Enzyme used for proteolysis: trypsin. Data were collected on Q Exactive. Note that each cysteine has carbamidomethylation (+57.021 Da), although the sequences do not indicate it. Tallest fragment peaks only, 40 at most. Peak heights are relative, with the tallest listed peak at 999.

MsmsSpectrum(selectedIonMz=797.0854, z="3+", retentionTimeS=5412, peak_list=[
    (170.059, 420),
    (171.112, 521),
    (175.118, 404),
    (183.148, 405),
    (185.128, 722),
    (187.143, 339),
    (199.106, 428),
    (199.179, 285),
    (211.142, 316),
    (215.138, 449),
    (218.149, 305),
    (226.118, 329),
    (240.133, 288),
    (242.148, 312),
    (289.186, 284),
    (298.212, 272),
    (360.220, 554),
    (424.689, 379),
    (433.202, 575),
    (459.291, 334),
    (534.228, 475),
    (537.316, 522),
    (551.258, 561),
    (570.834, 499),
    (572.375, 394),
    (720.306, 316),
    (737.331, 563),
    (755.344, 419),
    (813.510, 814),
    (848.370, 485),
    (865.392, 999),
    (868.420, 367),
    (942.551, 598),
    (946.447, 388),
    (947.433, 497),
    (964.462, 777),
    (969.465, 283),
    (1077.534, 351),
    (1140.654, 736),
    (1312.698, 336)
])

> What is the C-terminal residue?
K (lysine).

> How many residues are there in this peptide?
Number of residues: 23.

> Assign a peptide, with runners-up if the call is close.
QEHGVWQVIGDPTEGALLVAAAK
Match confidence: very high

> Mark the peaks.
865.392: b7 | 813.510: y9 | 964.462: b8 | 1140.654: y12 | 185.128: int(AL) | 942.551: y10 | 433.202: b7(2+) | 737.331: b6 | 551.258: b5 | 360.220: y4 | 171.112: int(IG) | 570.834: y12(2+) | 947.433: b8-17 | 848.370: b7-17 | 534.228: b5-17 | 199.106: int(PT) | 572.375: y6 | 946.447: b8-18 | 424.689: b7-17(2+) | 1077.534: b9 | 1312.698: y14 | 459.291: y5 | 720.306: b6-17 | 242.148: int(GAL) | 218.149: y2 | 289.186: y3 | 298.212: int(ALL)

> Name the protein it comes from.
Calcium-transporting ATPase (yloB, A0A0K2GI47), residues 421 to 443.

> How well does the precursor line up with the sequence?
theoretical_mz=797.0885; error=-3.9 ppm.